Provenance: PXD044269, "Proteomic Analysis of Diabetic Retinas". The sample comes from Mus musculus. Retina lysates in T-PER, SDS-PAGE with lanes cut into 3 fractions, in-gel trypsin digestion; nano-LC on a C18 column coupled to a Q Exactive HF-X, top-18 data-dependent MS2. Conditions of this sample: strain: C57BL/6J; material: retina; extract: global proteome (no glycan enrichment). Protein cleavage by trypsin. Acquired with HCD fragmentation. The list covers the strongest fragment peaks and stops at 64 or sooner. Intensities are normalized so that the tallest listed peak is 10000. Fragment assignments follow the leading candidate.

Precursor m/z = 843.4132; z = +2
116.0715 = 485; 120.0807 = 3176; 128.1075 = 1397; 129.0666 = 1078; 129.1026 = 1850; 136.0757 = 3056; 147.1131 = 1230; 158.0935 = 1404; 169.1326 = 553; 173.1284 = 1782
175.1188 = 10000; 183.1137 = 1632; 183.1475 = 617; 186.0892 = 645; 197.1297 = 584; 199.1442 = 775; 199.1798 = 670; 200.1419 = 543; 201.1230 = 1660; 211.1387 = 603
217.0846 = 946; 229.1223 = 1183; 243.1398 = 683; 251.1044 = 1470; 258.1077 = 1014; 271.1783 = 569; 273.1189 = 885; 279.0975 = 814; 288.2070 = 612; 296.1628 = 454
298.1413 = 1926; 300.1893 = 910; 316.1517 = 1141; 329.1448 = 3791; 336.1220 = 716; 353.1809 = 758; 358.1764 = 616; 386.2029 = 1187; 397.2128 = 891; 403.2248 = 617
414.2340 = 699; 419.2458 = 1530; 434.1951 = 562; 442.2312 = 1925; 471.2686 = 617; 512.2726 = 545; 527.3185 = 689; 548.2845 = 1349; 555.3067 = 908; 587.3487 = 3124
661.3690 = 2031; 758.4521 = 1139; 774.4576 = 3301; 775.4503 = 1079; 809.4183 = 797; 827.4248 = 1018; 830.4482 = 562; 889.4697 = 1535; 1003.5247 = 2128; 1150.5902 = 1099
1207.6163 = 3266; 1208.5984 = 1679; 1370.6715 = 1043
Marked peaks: 175.12 [y1], 774.46 [y6], 1207.62 [y10], 120.08 [imm. F], 136.08 [imm. Y], 1003.52 [y8], 661.37 [y5], 298.14 [b3-H2O], 173.13 [a2], 201.12 [b2], 183.11 [b2-H2O], 889.47 [y7], 419.25 [y3], 251.10 [int(DY-CO)], 158.09 [y1-NH3], 548.28 [y4], 316.15 [b3], 1150.59 [y9], 1370.67 [y11], 279.10 [int(DY)], 288.21 [y2], 271.18 [y2-NH3]
Peptide: VTDYGFNDILEMLR
Confidence: almost certain
Alternatives: none close
PTMs: none
Chemical formula: C75H116N18O24S
Precursor mass error: -0.7 ppm
Intensity explained: 53%
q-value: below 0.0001
Protein's organism: Mus musculus
Order not fixed by the main ion series: V1-T2